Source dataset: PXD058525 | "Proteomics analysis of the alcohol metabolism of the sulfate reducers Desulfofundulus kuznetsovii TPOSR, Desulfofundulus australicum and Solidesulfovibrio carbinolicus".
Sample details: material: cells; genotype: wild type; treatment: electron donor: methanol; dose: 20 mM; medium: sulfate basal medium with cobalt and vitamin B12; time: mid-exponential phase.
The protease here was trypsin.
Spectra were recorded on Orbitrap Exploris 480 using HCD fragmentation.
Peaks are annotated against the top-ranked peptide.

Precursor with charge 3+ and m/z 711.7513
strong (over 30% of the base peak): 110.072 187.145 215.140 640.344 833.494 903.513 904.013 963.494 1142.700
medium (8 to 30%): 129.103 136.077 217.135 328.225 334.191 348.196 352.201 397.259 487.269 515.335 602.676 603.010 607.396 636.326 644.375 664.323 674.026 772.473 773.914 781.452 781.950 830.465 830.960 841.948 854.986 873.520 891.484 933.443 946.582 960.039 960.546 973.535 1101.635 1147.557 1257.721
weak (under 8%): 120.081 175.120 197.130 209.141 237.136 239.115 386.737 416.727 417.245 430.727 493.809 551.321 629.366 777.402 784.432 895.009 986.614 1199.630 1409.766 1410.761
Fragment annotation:
397.259 y3 +HLK
607.396 y5 +PL
833.494 y7 +PE
946.582 y8 +L
1142.700 y10 +PV
781.452 y14²⁺
854.986 y15²⁺ +F
903.513 y16²⁺ +P
602.676 y16³⁺
215.140 b2 +TI
328.225 b3 +L
629.366 b6 +PFG
129.103 y1-H2O
197.130 b2-H2O
973.535 b9-H2O
487.269 b9-H2O²⁺
187.145 a2
334.191 internal HPV
664.323 internal PFGPQH
110.072 Imm-H
120.081 Imm-F
603.010 y16³⁺ iso1
781.950 y14²⁺ iso1
904.013 y16²⁺ iso1
Best match: TILPFGPQHPVLPEPLHLK - near certain
Error: +8.2 ppm
Explained intensity: 58%
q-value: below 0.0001
Neutral mass: 2132.232 Da
Looks chimeric with: ITHVDFYGVDLTKEIQVR [z=3] - y1 175.120, b3 352.201, y4 515.335, y5 644.375, y6 772.473, y7 873.520, y9 1101.635, b10 1147.557, y11 1257.721